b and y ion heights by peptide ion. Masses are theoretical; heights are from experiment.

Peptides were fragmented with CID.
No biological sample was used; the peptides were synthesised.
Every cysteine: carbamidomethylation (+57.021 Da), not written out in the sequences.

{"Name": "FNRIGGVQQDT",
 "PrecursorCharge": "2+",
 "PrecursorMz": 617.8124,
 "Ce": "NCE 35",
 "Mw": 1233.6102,
 "peaks": [[235.092, 3, "y2"], [262.119, 3, "b2"], [323.177, 1, "b6^2"], [363.151, 9, "y3"], [372.711, 1, "b7^2"], [418.220, 17, "b3"], [436.741, 3, "b8^2"], [491.210, 20, "y4"], [500.770, 19, "b9^2"], [531.304, 35, "b4"], [544.278, 6, "y10^2"], [558.283, 100, "b10^2"], [588.325, 17, "b5"], [590.278, 3, "y5"], [645.347, 4, "b6"], [647.299, 6, "y6"], [704.321, 19, "y7"], [744.415, 62, "b7"], [817.405, 14, "y8"], [872.474, 36, "b8"], [973.506, 8, "y9"], [1000.532, 11, "b9"], [1087.549, 1, "y10"], [1115.559, 1, "b10"]]}

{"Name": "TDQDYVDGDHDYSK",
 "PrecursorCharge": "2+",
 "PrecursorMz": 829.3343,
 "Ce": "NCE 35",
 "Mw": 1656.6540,
 "peaks": [[234.145, 1, "y2"], [345.140, 4, "b3"], [397.208, 16, "y3"], [411.175, 1, "y7^2"], [460.167, 17, "b4"], [468.688, 1, "y8^2"], [512.235, 14, "y4"], [518.223, 3, "y9^2"], [573.720, 1, "b10^2"], [599.754, 7, "y10^2"], [623.231, 17, "b5"], [631.234, 4, "b11^2"], [649.294, 35, "y5"], [657.268, 7, "y11^2"], [712.766, 82, "b12^2"], [721.297, 46, "y12^2"], [722.299, 20, "b6"], [756.281, 2, "b13^2"], [764.321, 7, "y6"], [778.810, 10, "y13^2"], [821.342, 56, "y7"], [837.326, 5, "b7"], [894.348, 1, "b8"], [936.369, 100, "y8"], [1009.375, 8, "b9"], [1035.438, 66, "y9"], [1146.433, 13, "b10"], [1198.501, 47, "y10"], [1261.460, 24, "b11"], [1313.528, 26, "y11"], [1424.524, 17, "b12"], [1441.587, 2, "y12"], [1511.556, 9, "b13"]]}

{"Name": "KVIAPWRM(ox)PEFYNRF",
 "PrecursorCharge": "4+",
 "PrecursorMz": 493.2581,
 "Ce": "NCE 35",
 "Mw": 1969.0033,
 "peaks": [[166.086, 5, "y1"], [171.131, 1, "b3^2"], [206.650, 1, "b4^2"], [218.619, 1, "y3^2"], [228.171, 1, "b2"], [255.176, 1, "b5^2"], [284.513, 2, "b7^3"], [300.150, 7, "y4^2"], [322.187, 1, "y2"], [333.525, 3, "b8^3"], [341.255, 3, "b3"], [348.216, 8, "b6^2"], [365.876, 1, "b9^3"], [373.685, 11, "y5^2"], [408.890, 100, "b10^3"], [412.292, 11, "b4"], [426.266, 4, "b7^2"], [436.230, 18, "y3"], [438.206, 4, "y6^2"], [457.913, 6, "b11^3"], [486.732, 1, "y7^2"], [487.896, 1, "y10^3"], [499.784, 7, "b8^2"], [509.345, 3, "b5"], [512.267, 3, "b12^3"], [520.247, 3, "y11^3"], [548.310, 4, "b9^2"], [550.282, 1, "b13^3"], [560.250, 2, "y8^2"], [581.621, 1, "y13^3"], [599.294, 32, "y4"], [602.315, 3, "b14^3"], [612.832, 65, "b10^2"], [638.301, 7, "y9^2"], [686.366, 35, "b11^2"], [695.424, 1, "b6"], [731.340, 3, "y10^2"], [746.362, 43, "y5"], [767.897, 1, "b12^2"], [779.867, 1, "y11^2"], [815.385, 1, "y12^2"], [851.525, 1, "b7"], [875.405, 1, "y6"], [972.457, 1, "y7"], [998.560, 1, "b8"]]}

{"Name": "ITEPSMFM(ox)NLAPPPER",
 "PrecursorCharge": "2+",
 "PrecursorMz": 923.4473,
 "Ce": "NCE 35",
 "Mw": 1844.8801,
 "peaks": [[304.162, 1, "y2"], [344.182, 1, "b3"], [401.214, 1, "y3"], [447.246, 1, "y8^2"], [498.267, 4, "y4"], [528.266, 1, "b5"], [594.298, 1, "y10^2"], [595.320, 100, "y5"], [659.307, 1, "b6"], [666.357, 12, "y6"], [703.334, 1, "y12^2"], [751.860, 36, "y13^2"], [779.441, 1, "y7"], [806.375, 1, "b7"], [816.381, 7, "y14^2"], [866.905, 1, "y15^2"], [893.484, 3, "y8"], [953.411, 1, "b8"], [1040.519, 2, "y9"], [1067.454, 1, "b9"], [1180.538, 7, "b10"], [1187.588, 4, "y10"], [1251.575, 51, "b11"], [1318.628, 1, "y11"], [1348.628, 2, "b12"], [1405.660, 1, "y12"], [1445.680, 1, "b13"], [1502.713, 2, "y13"], [1542.733, 1, "b14"], [1631.756, 1, "y14"], [1671.776, 1, "b15"]]}

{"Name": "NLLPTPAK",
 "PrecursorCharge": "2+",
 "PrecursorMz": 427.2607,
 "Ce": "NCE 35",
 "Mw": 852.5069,
 "peaks": [[147.113, 1, "y1"], [218.150, 1, "y2"], [228.134, 34, "b2"], [257.155, 1, "y5^2"], [315.203, 2, "y3"], [341.218, 56, "b3"], [370.239, 1, "y7^2"], [416.250, 1, "y4"], [438.271, 1, "b4"], [513.303, 100, "y5"], [539.319, 1, "b5"], [626.387, 73, "y6"], [636.372, 1, "b6"], [707.409, 1, "b7"], [739.471, 1, "y7"]]}

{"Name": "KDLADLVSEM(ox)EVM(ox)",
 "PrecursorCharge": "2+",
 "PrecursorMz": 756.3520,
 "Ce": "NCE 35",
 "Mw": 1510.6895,
 "peaks": [[244.129, 11, "b2"], [265.122, 20, "y2"], [357.213, 15, "b3"], [378.219, 2, "b7^2"], [394.164, 9, "y3"], [428.250, 25, "b4"], [486.256, 2, "b9^2"], [541.200, 59, "y4"], [543.277, 73, "b5"], [559.774, 3, "b10^2"], [624.295, 59, "b11^2"], [656.361, 85, "b6"], [670.242, 22, "y5"], [673.829, 43, "b12^2"], [755.430, 1, "b7"], [842.462, 37, "b8"], [856.343, 67, "y7"], [969.427, 36, "y8"], [971.504, 52, "b9"], [1084.454, 22, "y9"], [1118.540, 22, "b10"], [1155.491, 10, "y10"], [1247.582, 33, "b11"], [1268.575, 3, "y11"], [1346.651, 100, "b12"], [1383.602, 2, "y12"]]}

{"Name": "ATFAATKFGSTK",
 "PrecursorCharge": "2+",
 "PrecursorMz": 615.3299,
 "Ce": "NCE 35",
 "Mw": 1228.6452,
 "peaks": [[248.160, 4, "y2"], [320.160, 8, "b3"], [334.192, 1, "y6^2"], [335.193, 2, "y3"], [346.192, 4, "b7^2"], [391.198, 10, "b4"], [392.214, 10, "y4"], [420.235, 10, "y8^2"], [448.237, 6, "b9^2"], [455.753, 16, "y9^2"], [462.235, 6, "b5"], [529.287, 100, "y10^2"], [539.282, 30, "y5"], [542.277, 19, "b11^2"], [563.282, 10, "b6"], [579.811, 30, "y11^2"], [667.377, 17, "y6"], [768.425, 45, "y7"], [838.446, 9, "b8"], [839.462, 47, "y8"], [895.467, 6, "b9"], [910.499, 25, "y9"], [982.499, 10, "b10"], [1057.568, 10, "y10"], [1083.547, 11, "b11"]]}

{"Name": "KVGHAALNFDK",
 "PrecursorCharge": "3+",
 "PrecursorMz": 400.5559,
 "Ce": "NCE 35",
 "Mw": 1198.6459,
 "peaks": [[143.100, 3, "b3^2"], [147.113, 9, "y1"], [211.629, 8, "b4^2"], [228.171, 1, "b2"], [247.148, 14, "b5^2"], [262.129, 5, "y4^2"], [262.140, 5, "y2"], [282.666, 19, "b6^2"], [285.192, 1, "b3"], [318.671, 4, "y5^2"], [339.208, 14, "b7^2"], [354.190, 1, "y6^2"], [389.708, 26, "y7^2"], [409.208, 6, "y3"], [422.251, 23, "b4"], [458.238, 7, "y8^2"], [469.764, 8, "b9^2"], [486.749, 25, "y9^2"], [493.288, 3, "b5"], [523.251, 24, "y4"], [527.277, 40, "b10^2"], [536.283, 100, "y10^2"], [564.325, 4, "b6"], [636.335, 40, "y5"], [677.409, 2, "b7"], [707.372, 23, "y6"], [778.409, 8, "y7"], [791.452, 1, "b8"], [915.468, 1, "y8"], [972.490, 1, "y9"]]}